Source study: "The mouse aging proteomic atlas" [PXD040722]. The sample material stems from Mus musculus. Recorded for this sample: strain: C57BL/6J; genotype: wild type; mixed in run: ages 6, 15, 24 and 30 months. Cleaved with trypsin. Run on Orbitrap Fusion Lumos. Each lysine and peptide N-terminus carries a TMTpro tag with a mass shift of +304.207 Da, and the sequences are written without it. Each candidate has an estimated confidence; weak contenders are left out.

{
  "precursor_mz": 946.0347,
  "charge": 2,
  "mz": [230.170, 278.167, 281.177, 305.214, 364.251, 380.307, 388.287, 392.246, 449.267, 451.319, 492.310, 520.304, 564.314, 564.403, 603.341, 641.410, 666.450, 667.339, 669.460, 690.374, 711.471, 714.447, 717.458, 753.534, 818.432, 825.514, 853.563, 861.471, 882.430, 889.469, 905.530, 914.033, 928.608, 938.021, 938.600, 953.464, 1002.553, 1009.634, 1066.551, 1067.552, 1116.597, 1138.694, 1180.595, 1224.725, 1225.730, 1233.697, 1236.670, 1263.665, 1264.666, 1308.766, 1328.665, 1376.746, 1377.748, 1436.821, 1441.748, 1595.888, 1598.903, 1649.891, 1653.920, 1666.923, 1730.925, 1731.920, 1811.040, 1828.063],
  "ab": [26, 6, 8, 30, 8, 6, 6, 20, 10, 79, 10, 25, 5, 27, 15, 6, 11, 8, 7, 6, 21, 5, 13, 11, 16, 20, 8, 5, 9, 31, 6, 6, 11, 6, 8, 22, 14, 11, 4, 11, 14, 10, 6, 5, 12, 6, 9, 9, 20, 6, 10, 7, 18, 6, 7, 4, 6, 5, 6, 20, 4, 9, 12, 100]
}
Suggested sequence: SGAM[+15.9949]SQALNFIK (99%)
Calculated monoisotopic mass: 1890.0530 Da
Mass error: +1.0 ppm
Peak annotations: 305.214 cleaved tag, 364.251 a1, 392.246 b1, 449.267 b2, 451.319 y1, 492.310 a3, 520.304 b3, 564.403 y2, 603.341 b4-CH4SO, 667.339 b4, 690.374 b5-CH4SO, 711.471 y3, 818.432 b6-CH4SO, 825.514 y4, 882.430 b6, 889.469 b7-CH4SO, 914.033 precursor-CH4SO 2+, 938.600 y5, 953.464 b7, 1002.553 b8-CH4SO, 1009.634 y6, 1066.551 b8, 1116.597 b9-CH4SO, 1180.595 b9, 1224.725 y8, 1263.665 b10-CH4SO, 1376.746 b11-CH4SO